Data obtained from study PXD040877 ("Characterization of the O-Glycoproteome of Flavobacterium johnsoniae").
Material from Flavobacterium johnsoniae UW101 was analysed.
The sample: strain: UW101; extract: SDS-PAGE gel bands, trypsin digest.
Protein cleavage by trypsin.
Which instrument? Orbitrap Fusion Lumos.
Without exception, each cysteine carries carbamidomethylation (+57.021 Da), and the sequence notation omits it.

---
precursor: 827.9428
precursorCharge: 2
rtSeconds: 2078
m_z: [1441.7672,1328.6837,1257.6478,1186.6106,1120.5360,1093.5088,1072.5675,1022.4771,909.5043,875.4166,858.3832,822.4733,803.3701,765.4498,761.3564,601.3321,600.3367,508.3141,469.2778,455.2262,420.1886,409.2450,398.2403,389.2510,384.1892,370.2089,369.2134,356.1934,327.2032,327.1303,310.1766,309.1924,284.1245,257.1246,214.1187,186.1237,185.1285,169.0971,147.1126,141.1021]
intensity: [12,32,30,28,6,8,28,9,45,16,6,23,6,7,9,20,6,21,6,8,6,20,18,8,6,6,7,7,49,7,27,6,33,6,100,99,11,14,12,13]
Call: NVIAANYSGGSIVVYK - 99%
PTMs: none
Formula: C75H119N19O23
Precursor error: -1.0 ppm
Explained intensity: 76%
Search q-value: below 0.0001
Source protein: 6-phosphogluconolactonase (Fjoh_2451, A5FH49)
Location: 121-136
Neutral mass: 1653.871 Da
Order not shown by the fragments: N1-V2, G10-I12
Fragment ions:
147.1126	y1 +K
310.1766	y2 +Y
409.2450	y3 +V
508.3141	y4 +V
765.4498	y7 +GSI
822.4733	y8 +G
909.5043	y9 +S
1072.5675	y10 +Y
1186.6106	y11 +N
1257.6478	y12 +A
1328.6837	y13 +A
1441.7672	y14 +I
214.1187	b2 +NV
327.2032	b3 +I
398.2403	b4 +A
469.2778	b5 +A
309.1924	b3-18
186.1237	a2
185.1285	internal IA
257.1246	internal AAN
370.2089	internal IAAN
420.1886	internal AANY